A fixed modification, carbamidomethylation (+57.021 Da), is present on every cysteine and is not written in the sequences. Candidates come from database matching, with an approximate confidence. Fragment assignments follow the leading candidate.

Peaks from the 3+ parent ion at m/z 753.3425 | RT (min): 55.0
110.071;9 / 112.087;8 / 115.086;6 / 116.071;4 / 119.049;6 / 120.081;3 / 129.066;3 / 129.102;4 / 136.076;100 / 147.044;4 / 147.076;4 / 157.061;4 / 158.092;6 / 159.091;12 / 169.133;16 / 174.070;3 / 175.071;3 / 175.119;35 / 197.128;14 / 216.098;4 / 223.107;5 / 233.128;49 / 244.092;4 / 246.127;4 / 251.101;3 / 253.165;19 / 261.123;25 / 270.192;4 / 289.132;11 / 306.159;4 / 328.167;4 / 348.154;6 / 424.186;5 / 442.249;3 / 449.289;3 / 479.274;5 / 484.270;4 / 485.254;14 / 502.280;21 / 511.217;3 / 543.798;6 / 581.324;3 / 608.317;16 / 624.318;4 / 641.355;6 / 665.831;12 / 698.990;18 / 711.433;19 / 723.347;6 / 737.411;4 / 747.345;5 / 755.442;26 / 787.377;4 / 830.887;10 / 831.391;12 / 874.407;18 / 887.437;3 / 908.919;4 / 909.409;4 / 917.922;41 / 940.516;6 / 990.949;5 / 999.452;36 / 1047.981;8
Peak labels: y(1) = 175.119, y(2) = 306.159, y(4) = 502.280, y(7)++ = 479.274, y(8)++ = 543.798, y(9)++ = 608.317, y(10)++ = 665.831, y(11)++ = 723.347, y(12)++ = 787.377, y(13)++ = 830.887, y(14)++ = 874.407, y(15)++ = 917.922, y(16)++ = 999.452, y(17)++ = 1047.981, y(17)+++ = 698.990, b(2) = 261.123, b(3) = 424.186, b(4) = 511.217, y(1)-NH3 = 158.092, y(2)-NH3 = 289.132, y(4)-H2O = 484.270, y(4)-NH3 = 485.254, y(5)-NH3 = 641.355, y(7)-NH3 = 940.516, y(15)-H2O++ = 908.919, y(15)-NH3++ = 909.409, a(2) = 233.128, precursor-H2O+++ = 747.345, internal-SS-CO = 147.076, internal-SS-H2O = 157.061, internal-PV-CO = 169.133, internal-SS = 175.071, internal-PV = 197.128, internal-SQ = 216.098, internal-YS-CO = 223.107, internal-QD = 244.092, internal-YS = 251.101, internal-LR = 270.192, internal-PVM = 328.167, internal-PYS = 348.154, immonium R-NH3 = 112.087, immonium Y = 136.076, immonium W = 159.091, y(13)++ 13C = 831.391
Candidates, best first:
1. YPYSSSQDDEEWLRPVMR: 0.99
Chemical formula: C99H144N26O33S
Calculated monoisotopic mass: 2257.0110 Da
Mass error: -2.4 ppm
Share of listed intensity explained: 81%
Bonds covered: 14 of 17
Precursor neutral mass: 2257.006 Da
Peptide ends: one end was not made by the enzyme

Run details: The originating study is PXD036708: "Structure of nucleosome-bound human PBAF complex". The sample originates from Homo sapiens. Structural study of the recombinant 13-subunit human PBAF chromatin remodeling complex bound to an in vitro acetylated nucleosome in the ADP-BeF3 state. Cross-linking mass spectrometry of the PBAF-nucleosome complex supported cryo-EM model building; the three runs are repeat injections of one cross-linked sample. Experimental condition: strain: Expi293F; material: purified recombinant PBAF complex bound to acetylated nucleosome; treatment: DSS cross-linking with ADP-BeF3. The protein sample was treated with trypsin for digestion. Data were collected with HCD fragmentation on Q Exactive.